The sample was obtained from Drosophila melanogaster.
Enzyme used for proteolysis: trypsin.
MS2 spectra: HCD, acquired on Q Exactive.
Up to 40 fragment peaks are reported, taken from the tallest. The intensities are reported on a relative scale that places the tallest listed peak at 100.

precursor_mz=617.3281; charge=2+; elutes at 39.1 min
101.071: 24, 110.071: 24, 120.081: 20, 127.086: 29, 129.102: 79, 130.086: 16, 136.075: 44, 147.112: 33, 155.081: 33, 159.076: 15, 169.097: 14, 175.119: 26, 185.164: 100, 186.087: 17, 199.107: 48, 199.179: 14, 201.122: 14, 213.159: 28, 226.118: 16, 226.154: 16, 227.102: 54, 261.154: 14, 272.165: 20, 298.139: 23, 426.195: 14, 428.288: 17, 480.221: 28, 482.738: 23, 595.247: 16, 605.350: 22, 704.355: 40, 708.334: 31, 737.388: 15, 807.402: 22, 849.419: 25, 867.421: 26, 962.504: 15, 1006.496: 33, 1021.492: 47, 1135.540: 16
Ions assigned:
- y1, 147.112
- y2, 261.154
- y6, 704.355
- y7, 867.421
- y8++, 482.738
- y9, 1021.492
- b2, 213.159
- y1-H2O, 129.102
- y1-NH3, 130.086
- a2, 185.164
- Y immonium, 136.075
Match: IVGPYSENLNK
Conf.: 0.99
Molecular formula: C55H88N14O18
Calculated mass: 1232.6401 Da
Intensity explained: 41%
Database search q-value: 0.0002
Peptide ends: one end was not made by the enzyme
Order taken from the database: I1-V2, S6-L9